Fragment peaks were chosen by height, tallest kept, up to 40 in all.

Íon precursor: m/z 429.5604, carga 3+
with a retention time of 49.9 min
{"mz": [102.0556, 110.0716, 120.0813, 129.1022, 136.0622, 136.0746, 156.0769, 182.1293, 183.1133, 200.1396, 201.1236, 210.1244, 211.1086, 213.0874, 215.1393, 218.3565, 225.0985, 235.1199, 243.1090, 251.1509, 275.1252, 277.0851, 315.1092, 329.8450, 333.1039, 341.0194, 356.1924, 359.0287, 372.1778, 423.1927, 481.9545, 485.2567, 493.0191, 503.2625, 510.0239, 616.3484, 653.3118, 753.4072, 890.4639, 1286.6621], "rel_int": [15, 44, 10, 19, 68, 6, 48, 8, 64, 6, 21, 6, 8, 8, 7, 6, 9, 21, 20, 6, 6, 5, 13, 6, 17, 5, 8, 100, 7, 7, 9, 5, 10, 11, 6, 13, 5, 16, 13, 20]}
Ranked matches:
- EVAPHHLFLSH | 0.99
Molecular formula: C60H87N17O15 | Calculated monoisotopic mass: 1285.6568 Da | Precursor error: +2.0 ppm | Backbone bonds with an ion: 8 of 10 | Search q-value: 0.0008 | Protein match: Multifunctional protein CAD (CAD, P27708) | Location: 1637-1647 | Taxon: Homo sapiens | Neutral mass: 1285.659 Da | Order not fixed by the main ion series: E1-A3
Fragment annotation: 102.0556 a1, 110.0716 immonium H, 120.0813 immonium F, 156.0769 y1, 201.1236 a2, 211.1086 b2-H2O, 225.0985 y2-H2O, 243.1090 y2, 329.8450 y8+++, 356.1924 y3, 372.1778 int. PHH, 485.2567 y4-H2O, 503.2625 y4, 616.3484 y5, 653.3118 b6-H2O, 753.4072 y6, 890.4639 y7, 1286.6621 parent

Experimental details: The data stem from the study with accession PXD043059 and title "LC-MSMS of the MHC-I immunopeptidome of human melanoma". The sample originates from Homo sapiens. Recorded for this sample: extract: MHC class I immunoprecipitated peptides. These are peptides measured without any protease digest. Spectra were acquired on orbitrap.